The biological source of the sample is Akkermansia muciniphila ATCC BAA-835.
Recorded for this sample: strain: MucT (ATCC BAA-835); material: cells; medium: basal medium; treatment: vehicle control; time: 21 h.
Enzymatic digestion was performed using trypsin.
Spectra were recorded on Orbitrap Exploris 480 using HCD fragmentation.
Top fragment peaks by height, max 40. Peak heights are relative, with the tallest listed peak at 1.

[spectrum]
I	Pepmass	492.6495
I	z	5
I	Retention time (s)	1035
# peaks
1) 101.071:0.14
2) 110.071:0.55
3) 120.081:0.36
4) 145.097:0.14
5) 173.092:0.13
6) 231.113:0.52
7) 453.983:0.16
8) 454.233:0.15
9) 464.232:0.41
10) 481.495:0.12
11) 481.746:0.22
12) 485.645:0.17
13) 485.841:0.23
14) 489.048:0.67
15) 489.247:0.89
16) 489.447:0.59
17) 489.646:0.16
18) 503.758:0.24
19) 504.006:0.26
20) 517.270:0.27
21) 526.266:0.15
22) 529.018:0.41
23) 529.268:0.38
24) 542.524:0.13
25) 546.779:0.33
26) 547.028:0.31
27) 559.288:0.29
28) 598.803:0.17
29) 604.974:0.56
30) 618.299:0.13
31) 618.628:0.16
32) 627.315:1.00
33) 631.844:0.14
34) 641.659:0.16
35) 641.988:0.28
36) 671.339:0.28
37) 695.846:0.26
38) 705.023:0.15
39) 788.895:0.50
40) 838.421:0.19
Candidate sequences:
1. QFATAQHVSVHGYNGRETLTSR | 90%
Formula: C105H163N35O34
Calculated mass: 2458.2102 Da
Explained intensity: 64%
Cleavages seen: 9 of 21
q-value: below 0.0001
Protein: Uncharacterized protein (Amuc_1656, B2UM31)
Protein positions: 52-73
Species: Akkermansia muciniphila
Order taken from the database: Q1-A3, A5-Q6, S9-V10, N14-R22
Ion assignments: y11++ 627.315, precursor-NH3^5 489.247, precursor-H2O^5 489.048, precursor-NH3^5 M+1 489.447, y16+++ 604.974, Imm-H 110.071, y14++ 788.895, y12+++ 464.232, Imm-F 120.081, y15+++ 559.288, y18+++ 671.339, y9++ 517.270, y12++ 695.846, y15++ 838.421, y10++ 598.803, precursor-NH3^5 M+2 489.646, y19+++ 705.023, y14+++ 526.266, a1+ 101.071, internal AT-CO 145.097, internal AT 173.092